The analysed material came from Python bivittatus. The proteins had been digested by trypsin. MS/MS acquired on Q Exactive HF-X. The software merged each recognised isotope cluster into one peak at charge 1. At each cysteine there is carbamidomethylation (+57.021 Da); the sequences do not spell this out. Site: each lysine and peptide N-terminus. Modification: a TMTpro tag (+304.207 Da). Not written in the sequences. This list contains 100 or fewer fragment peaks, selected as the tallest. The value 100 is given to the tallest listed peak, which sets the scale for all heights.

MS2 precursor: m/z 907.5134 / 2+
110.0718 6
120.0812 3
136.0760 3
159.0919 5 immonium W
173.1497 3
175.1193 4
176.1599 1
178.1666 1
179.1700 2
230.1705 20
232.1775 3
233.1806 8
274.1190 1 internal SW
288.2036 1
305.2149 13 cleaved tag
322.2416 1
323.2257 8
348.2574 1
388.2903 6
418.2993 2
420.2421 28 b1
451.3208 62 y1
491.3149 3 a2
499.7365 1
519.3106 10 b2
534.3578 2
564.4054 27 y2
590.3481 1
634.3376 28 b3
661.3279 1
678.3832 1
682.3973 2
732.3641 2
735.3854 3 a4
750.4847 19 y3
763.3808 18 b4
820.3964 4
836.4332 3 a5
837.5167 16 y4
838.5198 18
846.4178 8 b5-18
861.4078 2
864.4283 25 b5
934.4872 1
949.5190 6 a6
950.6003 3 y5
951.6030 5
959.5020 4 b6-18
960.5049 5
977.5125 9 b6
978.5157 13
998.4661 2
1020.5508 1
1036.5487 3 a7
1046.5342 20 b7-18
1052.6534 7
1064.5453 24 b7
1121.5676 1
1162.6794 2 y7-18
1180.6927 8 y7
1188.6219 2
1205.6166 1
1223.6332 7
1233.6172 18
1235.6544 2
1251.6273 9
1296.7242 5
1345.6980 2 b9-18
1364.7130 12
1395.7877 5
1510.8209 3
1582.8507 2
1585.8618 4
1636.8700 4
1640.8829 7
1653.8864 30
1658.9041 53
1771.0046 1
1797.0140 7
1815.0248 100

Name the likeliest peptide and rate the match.
DVDETISWIK
Confidence in the match: 0.99

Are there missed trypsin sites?
The peptide contains none.

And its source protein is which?
Spectrin alpha chain, non-erythrocytic 1 (SPTAN1, A0A9F2WB58), residues 275 to 284.

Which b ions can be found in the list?
b1, b2, b3, b4, b5, b6 and b7.